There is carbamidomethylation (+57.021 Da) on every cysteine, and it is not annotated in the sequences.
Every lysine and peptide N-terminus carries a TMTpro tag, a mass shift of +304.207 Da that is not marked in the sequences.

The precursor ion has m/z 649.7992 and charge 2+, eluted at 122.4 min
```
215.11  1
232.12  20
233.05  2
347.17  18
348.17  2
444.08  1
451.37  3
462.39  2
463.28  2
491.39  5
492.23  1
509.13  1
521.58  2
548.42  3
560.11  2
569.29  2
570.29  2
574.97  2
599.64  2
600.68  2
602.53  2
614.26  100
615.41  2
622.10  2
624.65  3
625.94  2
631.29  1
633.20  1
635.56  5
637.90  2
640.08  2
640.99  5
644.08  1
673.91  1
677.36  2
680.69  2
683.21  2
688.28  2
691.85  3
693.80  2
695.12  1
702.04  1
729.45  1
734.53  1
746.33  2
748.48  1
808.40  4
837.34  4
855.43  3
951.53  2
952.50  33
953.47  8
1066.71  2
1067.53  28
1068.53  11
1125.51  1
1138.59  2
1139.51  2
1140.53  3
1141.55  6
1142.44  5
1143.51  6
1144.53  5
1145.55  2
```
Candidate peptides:
1. WWCN(+0.98)DGR | 98%
Modified residues: deamidation on N4
Elemental formula: C51[13C]7H80N14[15N]2O16S
Intensity explained: 40%
Backbone bonds with an ion: 5 of 6
Protein match: Lysozyme C (LYZ, P00698)
Residues: 80-86
Organism: Gallus gallus
Precursor neutral mass: 1297.584 Da
Order not fixed by the main ion series: G6-R7
Interpreted peaks:
- 232.12: y2
- 347.17: y3
- 491.39: b1
- 492.23: b1 iso1
- 640.99: parent-H2O²⁺
- 677.36: b2
- 808.40: y6
- 837.34: b3
- 952.50: b4
- 953.47: b4 iso1
- 1067.53: b5
- 1068.53: b5 iso1

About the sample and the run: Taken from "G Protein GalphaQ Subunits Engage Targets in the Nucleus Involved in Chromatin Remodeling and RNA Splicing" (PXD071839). Taxonomy: Homo sapiens. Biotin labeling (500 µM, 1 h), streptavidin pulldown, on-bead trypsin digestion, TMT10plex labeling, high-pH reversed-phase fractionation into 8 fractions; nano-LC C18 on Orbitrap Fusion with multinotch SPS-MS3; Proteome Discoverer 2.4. Sample conditions: strain: HEK293A; material: cells; extract: streptavidin pulldown of biotinylated proteins; multiplexed conditions: Galphaq(Q209L)-TurboID, Galphaq(wild type)-TurboID, TurboID-CaaX control. The protein sample was treated with trypsin for digestion. Mass spectrometer Orbitrap Fusion, fragmentation CID. Expect fragment mass errors of up to 0.5 m/z.